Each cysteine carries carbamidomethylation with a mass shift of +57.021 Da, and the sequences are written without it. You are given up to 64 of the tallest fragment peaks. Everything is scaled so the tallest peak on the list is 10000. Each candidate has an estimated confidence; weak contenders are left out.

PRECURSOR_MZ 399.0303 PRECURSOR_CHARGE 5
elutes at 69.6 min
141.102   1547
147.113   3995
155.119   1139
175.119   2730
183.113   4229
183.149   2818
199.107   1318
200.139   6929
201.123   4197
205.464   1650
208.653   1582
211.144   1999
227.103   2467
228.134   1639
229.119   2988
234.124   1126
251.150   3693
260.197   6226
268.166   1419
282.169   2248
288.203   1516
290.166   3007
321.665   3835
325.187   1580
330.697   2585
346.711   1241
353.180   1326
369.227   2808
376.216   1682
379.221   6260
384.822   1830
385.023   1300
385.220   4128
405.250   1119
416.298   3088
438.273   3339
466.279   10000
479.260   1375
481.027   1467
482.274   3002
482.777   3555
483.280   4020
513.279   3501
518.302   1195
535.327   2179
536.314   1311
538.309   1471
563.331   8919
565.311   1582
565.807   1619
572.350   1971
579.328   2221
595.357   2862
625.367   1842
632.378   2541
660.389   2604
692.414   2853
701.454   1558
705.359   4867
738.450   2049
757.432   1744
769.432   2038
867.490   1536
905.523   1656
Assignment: APIRPDIVNFVHTN(deam)LRK
Match confidence: 0.45
Fragment ions: 147.113: y1 | 416.298: y3 | 208.653: y3 2+ | 632.378: y5 | 769.432: y6 | 385.220: y6 2+ | 290.166: y7 3+ | 565.311: y9 2+ | 384.822: y16 5+ | 535.327: b5 | 268.166: b5 2+ | 200.139: y3-NH3 2+ | 376.216: y6-H2O 2+ | 518.302: b5-NH3 | 141.102: a2 | 482.274: int IRPD | 579.328: int PIRPD | 692.414: int PIRPDI | 385.023: y16 5+ isotope

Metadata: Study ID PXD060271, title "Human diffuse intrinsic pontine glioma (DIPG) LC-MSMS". Organism: Homo sapiens. The sample: material: cells; extract: anti-Flag immunoprecipitation. The digestion used trypsin. Instrument used: Q Exactive HF. Fragmentation used: HCD.